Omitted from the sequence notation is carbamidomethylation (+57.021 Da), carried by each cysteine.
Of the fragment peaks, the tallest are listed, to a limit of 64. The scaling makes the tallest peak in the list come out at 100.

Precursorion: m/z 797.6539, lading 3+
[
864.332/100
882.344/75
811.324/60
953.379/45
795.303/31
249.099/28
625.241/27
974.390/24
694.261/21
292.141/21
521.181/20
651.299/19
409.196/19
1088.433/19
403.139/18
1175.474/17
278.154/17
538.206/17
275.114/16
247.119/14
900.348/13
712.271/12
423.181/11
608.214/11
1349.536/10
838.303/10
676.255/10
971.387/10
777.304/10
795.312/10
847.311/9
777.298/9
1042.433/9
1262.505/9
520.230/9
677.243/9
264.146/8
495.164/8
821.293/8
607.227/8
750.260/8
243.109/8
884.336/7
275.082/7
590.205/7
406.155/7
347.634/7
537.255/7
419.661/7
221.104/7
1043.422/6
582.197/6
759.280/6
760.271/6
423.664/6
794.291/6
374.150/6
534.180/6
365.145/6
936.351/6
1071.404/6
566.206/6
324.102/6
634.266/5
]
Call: [Delta:H(2)C(2)]-QHMDSSTSAASSSNYCNQMMK
ID confidence: fairly confident, 90%
Precursor mass error: +0.1 ppm
Intensity explained: 67%
Protein: Ribonuclease pancreatic (RNASE1, P61823)
Residues: 37-57
Taxon: Bos taurus
Marked peaks:
[
864.332/100 (n/a)
882.344/75 (b(8)-H2O)
811.324/60 (y(6))
953.379/45 (b(9)-H2O)
795.303/31 (n/a)
249.099/28 (n/a)
625.241/27 (b(5))
974.390/24 (y(7))
694.261/21 (b(6)-H2O)
292.141/21 (b(2))
521.181/20 (b(4)-NH3)
651.299/19 (y(5))
409.196/19 (y(3))
1088.433/19 (y(8))
403.139/18 (internal CNQ)
1175.474/17 (y(9))
278.154/17 (y(2))
538.206/17 (b(4))
275.114/16 (b(2)-NH3)
247.119/14 (n/a)
900.348/13 (b(8))
712.271/12 (b(6))
423.181/11 (b(3))
608.214/11 (b(5)-NH3)
1349.536/10 (y(11))
838.303/10 (n/a)
676.255/10 (n/a)
971.387/10 (b(9))
777.304/10 (n/a)
795.312/10 (b(7)-H2O)
847.311/9 (n/a)
777.298/9 (n/a)
1042.433/9 (b(10))
1262.505/9 (y(10))
520.230/9 (y(4)-NH3)
677.243/9 (n/a)
264.146/8 (a(2))
495.164/8 (n/a)
821.293/8 (n/a)
607.227/8 (b(5)-H2O)
750.260/8 (n/a)
243.109/8 (internal NQ)
884.336/7 (n/a)
275.082/7 (internal CN)
590.205/7 (n/a)
406.155/7 (b(3)-NH3)
347.634/7 (b(6)-H2O++)
537.255/7 (y(4))
419.661/7 (n/a)
221.104/7 (n/a)
1043.422/6 (n/a)
582.197/6 (n/a)
759.280/6 (n/a)
760.271/6 (n/a)
423.664/6 (n/a)
794.291/6 (y(6)-NH3)
374.150/6 (internal NQM)
534.180/6 (internal CNQM)
365.145/6 (internal SNY)
936.351/6 (n/a)
1071.404/6 (y(8)-NH3)
566.206/6 (internal YCNQ)
324.102/6 (internal YC)
634.266/5 (y(5)-NH3)
]

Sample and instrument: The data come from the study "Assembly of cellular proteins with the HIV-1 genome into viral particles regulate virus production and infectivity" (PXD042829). Organism of origin: Homo sapiens. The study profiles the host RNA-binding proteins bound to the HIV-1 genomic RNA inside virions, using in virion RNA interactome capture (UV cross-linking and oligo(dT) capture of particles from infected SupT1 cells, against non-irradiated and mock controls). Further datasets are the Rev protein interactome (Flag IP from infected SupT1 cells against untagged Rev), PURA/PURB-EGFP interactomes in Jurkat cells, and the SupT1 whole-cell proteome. Experimental condition: strain: SupT1; material: virion RNA interactome capture eluate (oligo(dT) capture of purified viral particles). enzyme=trypsin. Spectrometer: Q Exactive. Fragment peaks have been charge-reduced to 1+ wherever their charge could be determined.